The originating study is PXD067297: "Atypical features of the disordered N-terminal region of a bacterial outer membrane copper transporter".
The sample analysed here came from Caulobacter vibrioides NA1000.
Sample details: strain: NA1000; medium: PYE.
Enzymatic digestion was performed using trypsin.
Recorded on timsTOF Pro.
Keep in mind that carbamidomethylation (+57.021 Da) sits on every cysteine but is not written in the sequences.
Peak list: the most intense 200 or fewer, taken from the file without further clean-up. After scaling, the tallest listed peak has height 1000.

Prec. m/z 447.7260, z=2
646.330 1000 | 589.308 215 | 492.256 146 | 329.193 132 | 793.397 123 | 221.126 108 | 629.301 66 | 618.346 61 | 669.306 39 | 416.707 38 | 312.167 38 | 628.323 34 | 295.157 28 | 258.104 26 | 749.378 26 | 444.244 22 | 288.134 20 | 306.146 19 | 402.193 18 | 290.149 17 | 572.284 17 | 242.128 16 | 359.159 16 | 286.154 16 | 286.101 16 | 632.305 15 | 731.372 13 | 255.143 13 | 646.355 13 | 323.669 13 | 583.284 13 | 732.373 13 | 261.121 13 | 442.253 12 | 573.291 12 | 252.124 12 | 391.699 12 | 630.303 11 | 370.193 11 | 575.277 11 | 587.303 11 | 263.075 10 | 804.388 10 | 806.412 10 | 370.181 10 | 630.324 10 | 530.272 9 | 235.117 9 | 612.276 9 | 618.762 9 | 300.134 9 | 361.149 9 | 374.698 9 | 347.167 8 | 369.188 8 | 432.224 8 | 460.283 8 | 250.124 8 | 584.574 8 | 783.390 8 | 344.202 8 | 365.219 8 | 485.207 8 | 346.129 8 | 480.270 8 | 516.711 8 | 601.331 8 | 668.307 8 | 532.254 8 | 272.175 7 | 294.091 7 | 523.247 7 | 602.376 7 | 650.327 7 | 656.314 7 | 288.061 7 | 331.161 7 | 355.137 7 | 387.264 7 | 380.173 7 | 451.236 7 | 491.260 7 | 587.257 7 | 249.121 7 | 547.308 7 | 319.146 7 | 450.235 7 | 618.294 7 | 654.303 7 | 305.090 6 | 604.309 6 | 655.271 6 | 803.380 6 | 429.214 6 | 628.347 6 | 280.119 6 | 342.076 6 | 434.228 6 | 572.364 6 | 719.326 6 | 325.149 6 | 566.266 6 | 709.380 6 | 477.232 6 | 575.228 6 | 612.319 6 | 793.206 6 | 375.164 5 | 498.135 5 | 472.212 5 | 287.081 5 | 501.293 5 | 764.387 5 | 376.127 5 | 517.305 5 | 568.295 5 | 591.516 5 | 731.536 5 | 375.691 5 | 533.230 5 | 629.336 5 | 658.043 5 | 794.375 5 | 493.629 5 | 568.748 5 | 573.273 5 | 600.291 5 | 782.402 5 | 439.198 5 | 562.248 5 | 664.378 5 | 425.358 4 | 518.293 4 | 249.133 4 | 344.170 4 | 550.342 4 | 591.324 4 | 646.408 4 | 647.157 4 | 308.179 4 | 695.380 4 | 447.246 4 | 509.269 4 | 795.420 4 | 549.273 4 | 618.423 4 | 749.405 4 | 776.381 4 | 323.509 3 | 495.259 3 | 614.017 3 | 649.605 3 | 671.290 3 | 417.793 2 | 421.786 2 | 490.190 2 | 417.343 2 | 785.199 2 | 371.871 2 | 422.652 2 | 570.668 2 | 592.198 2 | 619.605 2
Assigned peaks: 272.175 -> y2, 329.193 -> y3, 492.256 -> y4, 589.308 -> y5, 295.157 -> y5^2, 646.330 -> y6, 323.669 -> y6^2, 793.397 -> y7, 249.121 -> b2, 306.146 -> b3, 566.266 -> b5, 255.143 -> y2-NH3, 312.167 -> y3-NH3, 572.284 -> y5-NH3, 629.301 -> y6-NH3, 288.134 -> b3-H2O, 221.126 -> a2, 261.121 -> internal-PY, 375.164 -> internal-GPYG, 573.291 -> y5-NH3 M+1, 630.303 -> y6-NH3 M+1
Ranking:
1. TFGPYGPR	99%
Modifications: none; Intensity explained: 63%; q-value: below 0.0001; Protein match: Uncharacterized protein (CCNA_00594, A0A0H3C660); Precursor neutral mass: 893.437 Da; Residues whose order the peaks leave open: P7-R8